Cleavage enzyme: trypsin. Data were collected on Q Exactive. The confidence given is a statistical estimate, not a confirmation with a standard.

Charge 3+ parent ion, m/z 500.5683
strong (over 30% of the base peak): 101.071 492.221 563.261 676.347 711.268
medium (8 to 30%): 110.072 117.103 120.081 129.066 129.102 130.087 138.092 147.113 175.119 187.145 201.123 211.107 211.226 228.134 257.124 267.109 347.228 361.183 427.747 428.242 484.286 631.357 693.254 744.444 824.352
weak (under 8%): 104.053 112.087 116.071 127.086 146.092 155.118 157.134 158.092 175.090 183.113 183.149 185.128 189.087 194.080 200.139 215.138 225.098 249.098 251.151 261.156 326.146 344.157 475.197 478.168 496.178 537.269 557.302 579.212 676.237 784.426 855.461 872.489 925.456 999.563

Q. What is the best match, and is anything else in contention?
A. EHNDTNILAMGER, probability 0.99

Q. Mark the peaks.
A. 175.12 is y1, 361.18 is y3, 492.22 is y4, 563.26 is y5, 676.35 is y6, 267.11 is b2, 496.18 is b4, 711.27 is b6, 824.35 is b7, 158.09 is y1-NH3, 344.16 is y3-NH3, 475.20 is y4-NH3, 249.10 is b2-H2O, 478.17 is b4-H2O, 579.21 is b5-H2O, 693.25 is b6-H2O, 157.13 is int LA-CO, 185.13 is int LA, 200.14 is int NI-CO, 228.13 is int NI, 104.05 is imm M, 110.07 is imm H, 112.09 is imm R-NH3